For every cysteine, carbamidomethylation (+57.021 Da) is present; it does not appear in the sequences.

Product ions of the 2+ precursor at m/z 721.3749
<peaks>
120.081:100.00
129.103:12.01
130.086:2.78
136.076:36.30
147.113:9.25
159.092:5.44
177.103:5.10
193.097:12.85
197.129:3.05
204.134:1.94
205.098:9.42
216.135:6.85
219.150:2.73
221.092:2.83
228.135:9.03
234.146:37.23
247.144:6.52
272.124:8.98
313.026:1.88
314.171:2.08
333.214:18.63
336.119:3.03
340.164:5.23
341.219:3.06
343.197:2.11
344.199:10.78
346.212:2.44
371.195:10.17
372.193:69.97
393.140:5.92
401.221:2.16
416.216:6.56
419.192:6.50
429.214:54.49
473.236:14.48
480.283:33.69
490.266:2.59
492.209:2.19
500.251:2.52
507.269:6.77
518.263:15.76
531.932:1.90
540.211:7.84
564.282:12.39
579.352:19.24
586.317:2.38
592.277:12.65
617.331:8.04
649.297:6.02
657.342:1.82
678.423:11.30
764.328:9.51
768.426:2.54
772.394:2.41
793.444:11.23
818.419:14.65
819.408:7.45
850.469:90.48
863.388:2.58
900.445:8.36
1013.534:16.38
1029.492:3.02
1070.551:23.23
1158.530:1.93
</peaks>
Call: (-17.03)-QLFGYGDVVFVSK (confidence 0.99)
Modifications: cyclisation to pyroglutamate on the N-terminus; Chemical formula: C70H100N14O19; Neutral mass: 1440.735 Da; Order not fixed by the main ion series: Q1-F3
Peak labels:
147.113,y1 +K
234.146,y2 +S
333.214,y3 +V
480.283,y4 +F
579.352,y5 +V
678.423,y6 +V
793.444,y7 +D
850.469,y8 +G
1013.534,y9 +Y
507.269,y9^2
1070.551,y10 +G
372.193,b3 +(-17.03)-QLF
429.214,b4 +G
592.277,b5 +Y
649.297,b6 +G
764.328,b7 +D
863.388,b8 +V
129.103,y1-H2O
130.086,y1-NH3
216.135,y2-H2O
657.342,y12-NH3^2
197.129,a2
344.199,a3
401.221,a4
564.282,a5
177.103,internal FG-CO
193.097,internal GY-CO
205.098,internal FG
219.150,internal VF-CO
221.092,internal GY
247.144,internal VF
272.124,internal GDV
314.171,internal DVV
336.119,internal YGD
346.212,internal VVF
371.195,internal GDVV
393.140,internal GYGD
120.081,immonium F
136.076,immonium Y

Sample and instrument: Sample species: Homo sapiens. Fragmentation was carried out by HCD.